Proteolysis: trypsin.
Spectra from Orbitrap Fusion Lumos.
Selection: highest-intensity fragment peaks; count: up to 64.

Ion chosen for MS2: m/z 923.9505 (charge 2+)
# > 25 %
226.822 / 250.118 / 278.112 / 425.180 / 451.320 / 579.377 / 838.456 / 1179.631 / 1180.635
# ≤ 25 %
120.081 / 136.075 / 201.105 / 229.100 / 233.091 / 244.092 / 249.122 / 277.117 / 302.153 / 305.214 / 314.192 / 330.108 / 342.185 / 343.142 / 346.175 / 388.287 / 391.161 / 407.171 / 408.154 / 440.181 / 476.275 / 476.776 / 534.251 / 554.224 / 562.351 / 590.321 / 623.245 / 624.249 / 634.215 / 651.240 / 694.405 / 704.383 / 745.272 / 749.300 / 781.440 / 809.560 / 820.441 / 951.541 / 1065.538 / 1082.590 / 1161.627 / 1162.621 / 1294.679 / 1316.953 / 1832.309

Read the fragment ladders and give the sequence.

The precursor's neutral mass is 1845.886 Da, given m/z 923.9505 and charge 2+.

y ladder as read from the C-terminus, with water plus a proton (19.018) as the base:
y1 451.320: +432.302 = K(+304.21)
y2 579.377: +128.057 = Q
y3 694.405: +115.028 = D
y4 781.440: +87.035 = S
y5 838.456: +57.016 = G
y6 951.541: +113.085 = L/I
y7 1082.590: +131.049 = M
y8 1179.631: +97.041 = P
From the last y ion to the whole peptide (MH+): 667.26 = a gap, left open

We read the b series from the N-terminus, starting from a proton (1.007):
b2 278.112: +277.105 = a gap (could be N + Y, in either order)
b3 425.180: +147.068 = F
b4 554.224: +129.044 = E

Given the precursor mass, the b ion at 554.224 and the y ion at 1179.631 break bonds that are 114.05 apart: N

These singly charged ions give only part of the sequence: [277.105]FENPMLGSDQK[+304.2071]. L is written for L/I.

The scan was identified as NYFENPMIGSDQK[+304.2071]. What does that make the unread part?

277.105: NY, 277.106 by calculation
Its calculated mass is 1845.889 Da, and the precursor gives 1845.886.

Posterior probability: 99%
Fragment ions:
m/z 120.081: imm. F
m/z 136.075: imm. Y
m/z 201.105: int PM-CO
m/z 229.100: int PM
m/z 244.092: int EN
m/z 249.122: int FE-CO
m/z 250.118: a2+
m/z 277.117: int FE
m/z 278.112: b2+
m/z 302.153: int MIG
m/z 305.214: tag ion
m/z 342.185: int PMI
m/z 343.142: int NPM
m/z 391.161: int FEN
m/z 407.171: b3-H2O+
m/z 408.154: b3-NH3+
m/z 425.180: b3+
m/z 440.181: int YFE
m/z 451.320: y1+
m/z 476.275: y6++
m/z 554.224: b4+
m/z 562.351: y2-NH3+
m/z 579.377: y2+
m/z 590.321: y8++
m/z 651.240: b5-NH3+
m/z 694.405: y3+
m/z 781.440: y4+
m/z 820.441: y5-H2O+
m/z 838.456: y5+
m/z 951.541: y6+
m/z 1082.590: y7+
m/z 1161.627: y8-H2O+
m/z 1162.621: y8-NH3+
m/z 1179.631: y8+
m/z 1180.635: y8+ M+1